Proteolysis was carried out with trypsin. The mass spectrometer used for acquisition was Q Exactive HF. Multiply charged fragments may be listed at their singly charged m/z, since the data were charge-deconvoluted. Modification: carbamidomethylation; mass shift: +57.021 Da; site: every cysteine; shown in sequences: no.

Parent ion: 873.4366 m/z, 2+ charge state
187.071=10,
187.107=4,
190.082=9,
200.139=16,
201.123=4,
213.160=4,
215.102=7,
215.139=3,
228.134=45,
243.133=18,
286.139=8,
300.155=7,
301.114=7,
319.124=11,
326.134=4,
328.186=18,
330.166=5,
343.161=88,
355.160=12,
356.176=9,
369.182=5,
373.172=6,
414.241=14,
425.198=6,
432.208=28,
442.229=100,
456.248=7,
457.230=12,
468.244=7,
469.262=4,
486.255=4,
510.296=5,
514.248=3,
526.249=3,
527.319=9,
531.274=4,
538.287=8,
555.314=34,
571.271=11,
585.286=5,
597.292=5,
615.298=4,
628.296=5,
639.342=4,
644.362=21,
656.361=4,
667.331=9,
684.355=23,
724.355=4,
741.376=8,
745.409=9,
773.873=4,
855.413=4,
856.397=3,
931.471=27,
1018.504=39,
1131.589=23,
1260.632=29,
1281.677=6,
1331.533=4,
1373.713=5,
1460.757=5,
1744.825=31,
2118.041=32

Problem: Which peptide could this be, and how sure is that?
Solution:
1. GEVSIELSGETPATEVK	99%

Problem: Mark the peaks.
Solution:
- b2, 187.071
- b3, 286.139
- int SIE, 330.166
- b4-H2O, 355.160
- b4, 373.172
- b5-H2O, 468.244
- b5, 486.255
- b6-H2O, 597.292
- b6, 615.298
- y6, 644.362
- y7, 745.409
- y9, 931.471
- y10, 1018.504
- y11, 1131.589
- y12, 1260.632
- y13, 1373.713
- y14, 1460.757

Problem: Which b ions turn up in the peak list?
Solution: b2, b3, b4, b5 and b6.